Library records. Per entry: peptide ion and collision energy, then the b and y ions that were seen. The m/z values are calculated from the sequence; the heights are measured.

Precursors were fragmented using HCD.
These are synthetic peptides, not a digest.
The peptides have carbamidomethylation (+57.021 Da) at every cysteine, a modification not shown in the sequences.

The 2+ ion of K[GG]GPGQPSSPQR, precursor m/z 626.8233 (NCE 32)
- 175.119	0.030 [y1]
- 300.167	0.130 [b2]
- 303.178	0.010 [y2]
- 397.219	0.010 [b3]
- 400.230	0.100 [y3]
- 454.241	0.030 [b4]
- 477.244	0.180 [y9²⁺]
- 487.262	0.040 [y4]
- 505.754	0.020 [y10²⁺]
- 574.294	0.030 [y5]
- 582.299	0.270 [b5]
- 671.347	1.000 [y6]
- 766.384	0.020 [b7]
- 799.406	0.070 [y7]
- 853.416	0.030 [b8]
- 856.427	0.090 [y8]
- 953.480	0.610 [y9]
- 1010.501	0.240 [y10]

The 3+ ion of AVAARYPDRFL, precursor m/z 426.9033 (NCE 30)
- 171.113	0.070 [b2]
- 435.271	0.040 [y3]
- 519.280	0.080 [y8²⁺]
- 554.799	1.000 [y9²⁺]
- 604.333	0.090 [y10²⁺]
- 647.351	0.040 [y5]
- 810.414	0.030 [y6]

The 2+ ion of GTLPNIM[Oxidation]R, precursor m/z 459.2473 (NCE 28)
- 159.076	0.060 [b2]
- 175.119	0.020 [y1]
- 272.160	0.010 [b3]
- 322.154	0.030 [y2]
- 323.671	1.000 [y5²⁺]
- 380.213	0.190 [y6²⁺]
- 435.238	0.040 [y3]
- 549.281	0.100 [y4]
- 646.334	1.000 [y5]
- 759.418	0.060 [y6]

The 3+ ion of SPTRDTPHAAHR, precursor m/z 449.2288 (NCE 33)
- 175.119	0.510 [y1]
- 185.092	0.080 [b2]
- 296.159	0.250 [y5²⁺]
- 312.178	0.100 [y2]
- 329.661	0.150 [b6²⁺]
- 344.686	0.170 [y6²⁺]
- 378.188	0.110 [b7²⁺]
- 383.215	0.400 [y3]
- 395.209	0.070 [y7²⁺]
- 442.241	0.040 [b4]
- 446.717	0.280 [b8²⁺]
- 454.252	1.000 [y4]
- 482.236	0.080 [b9²⁺]
- 517.754	0.060 [b10²⁺]
- 557.268	0.240 [b5]
- 581.297	0.090 [y10²⁺]
- 591.311	0.320 [y5]
- 629.824	0.040 [y11²⁺]
- 658.315	0.450 [b6]
- 688.364	0.080 [y6]
- 755.368	0.030 [b7]
- 1034.501	0.060 [b10]

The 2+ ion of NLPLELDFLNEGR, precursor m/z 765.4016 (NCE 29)
- 175.119	0.020 [y1]
- 228.134	0.100 [b2]
- 232.140	0.050 [y2]
- 325.187	0.060 [b3]
- 361.183	0.020 [y3]
- 475.226	0.090 [y4]
- 567.314	0.020 [b5]
- 588.310	0.080 [y5]
- 603.312	0.010 [y10²⁺]
- 651.838	1.000 [y11²⁺]
- 680.398	0.010 [b6]
- 708.380	0.030 [y12²⁺]
- 735.378	0.210 [y6]
- 850.405	0.290 [y7]
- 963.489	0.290 [y8]
- 1092.532	0.390 [y9]
- 1205.616	0.150 [y10]
- 1302.669	0.600 [y11]

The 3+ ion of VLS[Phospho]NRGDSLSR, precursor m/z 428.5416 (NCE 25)
- 175.119	0.050 [y1]
- 213.160	0.200 [b2]
- 262.151	0.040 [y2]
- 325.655	0.020 [b5²⁺]
- 375.235	0.020 [y3]
- 395.712	0.040 [y7²⁺]
- 411.679	0.030 [b7²⁺]
- 452.733	0.220 [y8²⁺]
- 462.267	0.120 [y4]
- 536.233	1.000 [y9²⁺]
- 592.775	0.290 [y10²⁺]
- 634.315	0.030 [y6]

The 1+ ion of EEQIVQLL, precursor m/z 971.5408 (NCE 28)
- 132.102	0.060 [y1]
- 245.186	0.050 [y2]
- 259.092	0.060 [b2]
- 373.245	0.130 [y3]
- 387.151	1.000 [b3]
- 500.235	0.820 [b4]
- 599.304	0.520 [b5]
- 727.362	0.490 [b6]
- 840.446	0.430 [b7]

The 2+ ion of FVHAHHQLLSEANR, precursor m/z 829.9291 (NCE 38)
- 175.119	0.260 [y1]
- 289.162	0.050 [y2]
- 360.199	0.270 [y3]
- 384.203	1.000 [b3]
- 429.212	0.060 [b7²⁺]
- 455.240	0.350 [b4]
- 485.754	0.030 [b8²⁺]
- 489.242	0.060 [y4]
- 534.283	0.130 [y9²⁺]
- 576.274	0.220 [y5]
- 592.299	0.110 [b5]
- 602.813	0.110 [y10²⁺]
- 638.331	0.050 [y11²⁺]
- 689.358	0.250 [y6]
- 706.861	0.170 [y12²⁺]
- 729.358	0.080 [b6]
- 756.395	0.030 [y13²⁺]
- 802.442	0.340 [y7]
- 857.417	0.080 [b7]
- 930.500	0.620 [y8]
- 970.501	0.040 [b8]
- 1067.559	0.890 [y9]
- 1083.585	0.030 [b9]
- 1204.618	0.520 [y10]
- 1275.655	0.300 [y11]
- 1412.714	0.050 [y12]

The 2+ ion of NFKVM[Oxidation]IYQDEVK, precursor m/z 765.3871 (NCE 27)
- 147.113	0.240 [y1]
- 246.181	0.170 [y2]
- 375.224	0.080 [y3]
- 390.214	0.400 [b3]
- 489.282	0.290 [b4]
- 490.251	0.090 [y4]
- 618.309	0.150 [y5]
- 636.317	0.080 [b5]
- 708.366	0.320 [y11²⁺]
- 749.401	0.130 [b6]
- 781.373	0.390 [y6]
- 894.457	0.310 [y7]
- 912.465	0.090 [b7]
- 1041.492	0.610 [y8]
- 1140.561	1.000 [y9]
- 1155.550	0.060 [b9]
- 1284.593	0.090 [b10]
- 1383.661	0.110 [b11]

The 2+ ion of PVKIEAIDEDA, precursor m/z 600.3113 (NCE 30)
- 197.128	0.300 [b2]
- 205.082	0.840 [y2]
- 319.697	0.060 [b6²⁺]
- 325.223	0.280 [b3]
- 334.124	0.100 [y3]
- 376.239	0.100 [b7²⁺]
- 433.753	0.570 [b8²⁺]
- 438.307	0.220 [b4]
- 449.151	0.160 [y4]
- 498.274	0.230 [b9²⁺]
- 555.787	1.000 [b10²⁺]
- 562.235	0.060 [y5]
- 567.350	0.300 [b5]
- 633.273	0.070 [y6]
- 638.387	0.520 [b6]
- 751.471	0.640 [b7]
- 866.498	0.390 [b8]
- 995.541	0.230 [b9]
- 1003.494	0.160 [y9]
- 1102.563	0.080 [y10]
- 1110.568	0.070 [b10]

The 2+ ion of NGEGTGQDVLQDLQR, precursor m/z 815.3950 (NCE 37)
- 172.072	0.470 [b2]
- 175.119	0.430 [y1]
- 301.114	0.530 [b3]
- 303.178	0.250 [y2]
- 358.136	0.040 [b4]
- 416.262	0.930 [y3]
- 459.183	0.080 [b5]
- 516.205	0.010 [b6]
- 531.289	0.510 [y4]
- 644.263	0.010 [b7]
- 659.347	0.630 [y5]
- 759.290	0.020 [b8]
- 772.431	1.000 [y6]
- 871.500	0.650 [y7]
- 986.527	0.640 [y8]
- 1114.585	0.200 [y9]
- 1171.607	0.610 [y10]
- 1272.654	0.150 [y11]
- 1329.676	0.380 [y12]
- 1458.718	0.020 [y13]

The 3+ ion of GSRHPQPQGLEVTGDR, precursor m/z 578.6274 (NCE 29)
- 175.119	0.080 [y1]
- 268.140	0.030 [b5²⁺]
- 301.162	0.090 [b3]
- 332.170	0.700 [b6²⁺]
- 347.167	0.050 [y3]
- 380.696	0.070 [b7²⁺]
- 438.221	0.460 [b4]
- 444.725	0.190 [b8²⁺]
- 448.215	0.140 [y4]
- 473.236	0.120 [b9²⁺]
- 487.749	0.020 [y9²⁺]
- 529.778	0.110 [b10²⁺]
- 535.274	0.030 [b5]
- 536.275	1.000 [y10²⁺]
- 547.283	0.180 [y5]
- 594.299	0.130 [b11²⁺]
- 643.834	0.030 [b12²⁺]
- 648.831	0.100 [y12²⁺]
- 663.332	0.820 [b6]
- 676.326	0.250 [y6]
- 717.360	0.010 [y13²⁺]
- 780.382	0.020 [b15²⁺]
- 789.410	0.060 [y7]
- 846.432	0.430 [y8]
- 888.443	0.010 [b8]
- 945.465	0.010 [b9]
- 974.490	0.070 [y9]
- 1071.543	0.520 [y10]